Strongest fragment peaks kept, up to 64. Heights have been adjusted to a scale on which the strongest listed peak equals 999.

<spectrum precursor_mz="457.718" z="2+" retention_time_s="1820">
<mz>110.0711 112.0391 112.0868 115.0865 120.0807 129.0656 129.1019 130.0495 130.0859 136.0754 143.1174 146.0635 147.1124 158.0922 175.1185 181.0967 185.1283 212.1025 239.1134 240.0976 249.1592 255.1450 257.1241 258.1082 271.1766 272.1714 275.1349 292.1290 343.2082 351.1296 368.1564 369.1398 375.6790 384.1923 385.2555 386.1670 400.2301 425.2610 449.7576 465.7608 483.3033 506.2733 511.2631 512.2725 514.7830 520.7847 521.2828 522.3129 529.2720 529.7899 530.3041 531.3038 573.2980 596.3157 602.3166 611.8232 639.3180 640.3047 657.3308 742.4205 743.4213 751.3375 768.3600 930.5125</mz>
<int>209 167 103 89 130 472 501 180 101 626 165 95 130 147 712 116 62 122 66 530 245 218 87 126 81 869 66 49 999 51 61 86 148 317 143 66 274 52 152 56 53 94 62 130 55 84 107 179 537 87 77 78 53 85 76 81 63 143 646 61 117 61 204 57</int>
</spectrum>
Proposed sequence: (+42.01)-SQQEQPR
Confidence: 0.99
Modified residues: acetylation on the N-terminus; Calculated monoisotopic mass: 913.4254 Da; Intensity explained: 45%; Order taken from the database: none
Assigned peaks:
ion	m/z
y2	272.1714
y1	175.1185
y5	657.3308
y4	529.2720
b2-H2O	240.0976
y6-H2O++	384.1923
y3	400.2301
y2-NH3	255.1450
y6-NH3	768.3600
b1	130.0495
y1-NH3	158.0922
y5-NH3	640.3047
b2	258.1082
immonium R-NH3	112.0868
int. QQ	257.1241
b3-NH3	369.1398
b3	386.1670
y5-H2O	639.3180
y4-H2O	511.2631
b3-H2O	368.1564

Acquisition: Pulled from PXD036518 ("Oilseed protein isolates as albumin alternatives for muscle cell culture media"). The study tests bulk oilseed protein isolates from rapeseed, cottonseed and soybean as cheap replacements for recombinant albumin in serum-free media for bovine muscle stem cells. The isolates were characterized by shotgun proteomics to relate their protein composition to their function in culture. Conditions of this sample: organism: Brassica napus; material: rapeseed protein isolate; extract: alkaline extraction, acid precipitation, soluble at pH 7.2, ultrafiltration 3 kDa. Digest: trypsin. Tandem mass spectra were obtained on Orbitrap Exploris 480 by means of HCD fragmentation.